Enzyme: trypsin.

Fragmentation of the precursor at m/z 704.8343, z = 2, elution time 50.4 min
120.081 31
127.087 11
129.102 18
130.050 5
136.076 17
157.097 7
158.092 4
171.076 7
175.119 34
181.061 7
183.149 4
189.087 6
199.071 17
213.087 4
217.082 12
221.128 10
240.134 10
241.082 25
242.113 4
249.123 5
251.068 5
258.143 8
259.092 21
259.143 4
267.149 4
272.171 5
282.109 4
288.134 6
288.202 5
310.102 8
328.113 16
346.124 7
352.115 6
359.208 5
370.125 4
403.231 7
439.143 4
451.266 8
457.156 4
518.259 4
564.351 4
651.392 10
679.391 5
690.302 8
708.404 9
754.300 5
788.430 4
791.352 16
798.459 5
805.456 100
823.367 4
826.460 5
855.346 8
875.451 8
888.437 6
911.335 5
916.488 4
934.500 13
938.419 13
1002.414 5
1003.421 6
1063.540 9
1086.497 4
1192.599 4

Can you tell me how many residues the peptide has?
Length: 12 residues.

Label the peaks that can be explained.
ion	m/z
y1	175.119
y2	288.202
y3	451.266
y4	564.351
y6	708.404
y7	805.456
y7(2+)	403.231
y8	934.500
y9	1063.540
b2	217.082
b3	346.124
y1-NH3	158.092
y7-NH3	788.430
y8-H2O	916.488
b2-H2O	199.071
b3-H2O	328.113
b4-H2O	457.156
a2	189.087
int EE-H2O	241.082
int PGS	242.113
int EE	259.092
int PGSLY	518.259
imm. Y	136.076

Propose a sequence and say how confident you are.
ESEEEPGSLYIR 99%
Likely interfering peptide: VGTFFTSEESM[Oxidation]R (2+, m/z 703.82): b2 157.097, b3 258.143, y6 754.300, y7 855.346, y8 1002.414